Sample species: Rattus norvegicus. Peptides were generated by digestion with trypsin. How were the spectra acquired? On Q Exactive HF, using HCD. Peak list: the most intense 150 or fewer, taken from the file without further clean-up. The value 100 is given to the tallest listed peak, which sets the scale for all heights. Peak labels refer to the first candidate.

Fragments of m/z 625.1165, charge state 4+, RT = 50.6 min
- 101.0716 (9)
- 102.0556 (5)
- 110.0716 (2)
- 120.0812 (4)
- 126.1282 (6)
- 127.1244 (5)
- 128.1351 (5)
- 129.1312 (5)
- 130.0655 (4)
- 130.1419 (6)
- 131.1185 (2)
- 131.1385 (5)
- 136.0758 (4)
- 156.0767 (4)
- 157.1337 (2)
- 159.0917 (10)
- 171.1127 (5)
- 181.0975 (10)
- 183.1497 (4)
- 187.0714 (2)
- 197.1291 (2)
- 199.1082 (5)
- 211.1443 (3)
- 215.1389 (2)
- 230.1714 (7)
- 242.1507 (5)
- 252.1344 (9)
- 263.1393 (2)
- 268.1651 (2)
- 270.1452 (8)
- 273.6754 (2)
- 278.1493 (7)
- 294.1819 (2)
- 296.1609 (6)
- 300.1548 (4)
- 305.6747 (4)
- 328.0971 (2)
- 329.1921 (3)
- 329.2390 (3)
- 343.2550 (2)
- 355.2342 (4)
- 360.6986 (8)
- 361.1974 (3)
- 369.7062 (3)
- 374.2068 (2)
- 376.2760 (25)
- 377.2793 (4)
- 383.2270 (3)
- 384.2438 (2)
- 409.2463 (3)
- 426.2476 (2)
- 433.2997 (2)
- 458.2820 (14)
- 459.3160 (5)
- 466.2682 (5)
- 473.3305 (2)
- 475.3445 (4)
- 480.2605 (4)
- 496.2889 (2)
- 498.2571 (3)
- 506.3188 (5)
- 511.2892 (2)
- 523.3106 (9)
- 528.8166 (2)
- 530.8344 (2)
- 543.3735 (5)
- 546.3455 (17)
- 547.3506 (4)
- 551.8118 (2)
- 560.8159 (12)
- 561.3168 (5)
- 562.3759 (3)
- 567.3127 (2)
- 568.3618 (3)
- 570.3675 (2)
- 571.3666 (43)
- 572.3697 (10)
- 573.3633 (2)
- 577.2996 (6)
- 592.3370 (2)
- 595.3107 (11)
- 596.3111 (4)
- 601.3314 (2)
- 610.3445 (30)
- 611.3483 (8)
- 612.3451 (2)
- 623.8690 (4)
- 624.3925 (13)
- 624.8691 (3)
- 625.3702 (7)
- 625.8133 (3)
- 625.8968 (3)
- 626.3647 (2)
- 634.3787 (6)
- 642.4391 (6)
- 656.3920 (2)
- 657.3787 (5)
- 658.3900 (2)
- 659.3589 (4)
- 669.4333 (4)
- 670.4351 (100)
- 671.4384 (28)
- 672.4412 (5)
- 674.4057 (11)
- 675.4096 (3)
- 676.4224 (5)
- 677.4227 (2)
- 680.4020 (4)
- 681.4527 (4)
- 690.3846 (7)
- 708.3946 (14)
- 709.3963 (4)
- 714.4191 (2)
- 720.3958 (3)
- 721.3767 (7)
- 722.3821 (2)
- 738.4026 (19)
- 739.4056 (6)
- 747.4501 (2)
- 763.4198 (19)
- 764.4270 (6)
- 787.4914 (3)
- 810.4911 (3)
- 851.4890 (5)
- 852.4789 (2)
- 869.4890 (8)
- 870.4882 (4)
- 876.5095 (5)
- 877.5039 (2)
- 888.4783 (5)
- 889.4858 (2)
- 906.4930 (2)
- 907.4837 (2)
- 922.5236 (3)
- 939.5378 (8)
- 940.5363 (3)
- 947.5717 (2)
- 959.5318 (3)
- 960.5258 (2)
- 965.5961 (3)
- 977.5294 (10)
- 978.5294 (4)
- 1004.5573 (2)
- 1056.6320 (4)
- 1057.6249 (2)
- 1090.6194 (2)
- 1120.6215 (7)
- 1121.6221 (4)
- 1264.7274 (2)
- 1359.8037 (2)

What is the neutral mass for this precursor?
2496.437 Da, found by subtracting 1.00728 from the m/z and multiplying the difference by 4.

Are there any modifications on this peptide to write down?
Yes. Modification list: a TMT 6/10/11-plex tag on the N-terminus, oxidation on M18 and a TMT 6/10/11-plex tag on K19.

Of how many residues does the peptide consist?
Residue count: 19.

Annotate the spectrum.
Imm-Q 101.0716, Imm-E 102.0556, reporter 126.1282, reporter 127.1244, reporter 128.1351, reporter 129.1312, reporter 130.1419, reporter 131.1385, int(LG) 171.1127, int(PT-H2O) 181.0975, int(IP-CO) 183.1497, int(GE) 187.0714, int(VP) 197.1291, int(PT) 199.1082, int(IP) 211.1443, int(TL) 215.1389, whole tag 230.1714, int(IQ) 242.1507, int(PTA-H2O) 252.1344, int(PTA) 270.1452, y3-CH4SO++ 273.6754, int(PPT-H2O) 278.1493, int(VPP) 294.1819, int(PPT) 296.1609, int(LGE) 300.1548, y3++ 305.6747, b1 329.2390, y4-H2O++ 360.6986, y4-H2O++ 13C 361.1974, y4++ 369.7062, y1 376.2760, y1 13C 377.2793, int(IPTA) 383.2270, int(PPTL) 409.2463, y5++ 426.2476, b2 458.2820, y2-CH4SO 459.3160, int(PPTLG) 466.2682, int(PTLGE) 498.2571, int(PTAIQ) 511.2892, y2 523.3106, y8-CH4SO++ 528.8166, a3 543.3735, y3-CH4SO 546.3455, y3-CH4SO 13C 547.3506, y8-H2O++ 551.8118, y8++ 560.8159, y8++ 13C 561.3168, b3 571.3666, b3 13C 572.3697, y3-H2O 592.3370, int(PPTLGE) 595.3107, int(PPTLGE) 13C 596.3111, y3 610.3445, y3 13C 611.3483, a4 642.4391, b4 670.4351, b4 13C 671.4384, b4 13C2 672.4412, y4-CH4SO 674.4057, y4-CH4SO 13C 675.4096, y4-H2O 720.3958, y4-NH3 721.3767, y4-NH3 13C 722.3821, y4 738.4026, y4 13C 739.4056, y5-CH4SO 787.4914, y5 851.4890, y6 922.5236, b7-H2O 947.5717, b7 965.5961, y8-CH4SO 1056.6320, y8 1120.6215, y8 13C 1121.6221, b10 1264.7274, b11-H2O 1359.8037

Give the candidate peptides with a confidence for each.
[+229.1629]-VELVPPTLGEIPTAIQSM[+15.9949]K[+229.1629] (confident, 99%)

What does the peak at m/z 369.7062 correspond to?
m/z 369.7062 = y4++; the last 4 residues (QSMK), charge 2+.

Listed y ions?
y1, y2, y3, y4, y5, y6 and y8.